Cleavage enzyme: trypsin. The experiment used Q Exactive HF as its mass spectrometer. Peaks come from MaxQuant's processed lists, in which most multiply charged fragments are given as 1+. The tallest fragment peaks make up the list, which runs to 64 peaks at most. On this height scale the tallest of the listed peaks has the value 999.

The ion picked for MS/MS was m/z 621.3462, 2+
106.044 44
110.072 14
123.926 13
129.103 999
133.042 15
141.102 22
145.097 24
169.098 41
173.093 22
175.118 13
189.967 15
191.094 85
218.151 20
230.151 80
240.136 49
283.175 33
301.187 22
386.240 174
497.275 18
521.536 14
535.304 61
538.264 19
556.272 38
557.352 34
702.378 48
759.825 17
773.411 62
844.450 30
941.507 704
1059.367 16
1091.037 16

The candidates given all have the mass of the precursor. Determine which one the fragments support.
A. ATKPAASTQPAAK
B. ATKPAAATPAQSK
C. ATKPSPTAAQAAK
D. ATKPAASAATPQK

Answer: A
Matched fragment ions of the b and y series: 9 for A, 7 for B, 6 for C and 7 for D.

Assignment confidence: 0.99
Identified fragments:
  129.103 y(1)-H2O
  141.102 int PA-CO
  145.097 a(2)
  169.098 int PA
  173.093 b(2)
  218.151 y(2)
  230.151 int TK
  240.136 int PAA
  283.175 b(3)-H2O
  301.187 b(3)
  386.240 y(4)
  497.275 y(5)-NH3
  535.304 y(11)²⁺
  556.272 int PAASTQ
  702.378 y(7)
  773.411 y(8)
  844.450 y(9)
  941.507 y(10)